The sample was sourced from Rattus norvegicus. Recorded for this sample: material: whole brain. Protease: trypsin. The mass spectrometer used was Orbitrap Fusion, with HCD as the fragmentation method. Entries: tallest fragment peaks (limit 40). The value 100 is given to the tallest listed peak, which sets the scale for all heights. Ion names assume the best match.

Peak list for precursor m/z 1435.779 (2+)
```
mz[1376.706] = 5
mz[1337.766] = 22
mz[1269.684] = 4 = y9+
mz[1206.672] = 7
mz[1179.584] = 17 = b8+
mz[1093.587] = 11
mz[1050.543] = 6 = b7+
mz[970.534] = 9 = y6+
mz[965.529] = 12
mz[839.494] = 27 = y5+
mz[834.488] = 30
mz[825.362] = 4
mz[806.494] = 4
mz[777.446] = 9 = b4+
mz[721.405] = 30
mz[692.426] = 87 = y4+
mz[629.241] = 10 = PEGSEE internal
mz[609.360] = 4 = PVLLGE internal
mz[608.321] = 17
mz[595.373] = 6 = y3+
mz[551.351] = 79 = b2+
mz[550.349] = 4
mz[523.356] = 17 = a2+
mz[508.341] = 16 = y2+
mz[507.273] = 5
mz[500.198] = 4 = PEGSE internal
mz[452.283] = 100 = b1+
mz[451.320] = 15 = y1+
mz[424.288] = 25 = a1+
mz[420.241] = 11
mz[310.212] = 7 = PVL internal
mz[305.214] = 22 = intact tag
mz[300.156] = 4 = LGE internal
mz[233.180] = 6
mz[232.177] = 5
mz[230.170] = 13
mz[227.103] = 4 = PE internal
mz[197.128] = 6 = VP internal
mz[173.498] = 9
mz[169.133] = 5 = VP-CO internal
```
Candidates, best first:
1. [+304.2071]-FVPEGSEEPVLLGELMFPSGK[+304.2071]: 99%
Modifications: a TMTpro tag on the N-terminus and a TMTpro tag on K21; Formula: C120[13C]14H210N24[15N]4O38S; Theoretical neutral mass: 2869.5433 Da; Intensity explained: 71%; Measured neutral mass: 2869.543 Da; Order taken from the database: P3-E4, G5-E7, P9-L12, G13-L15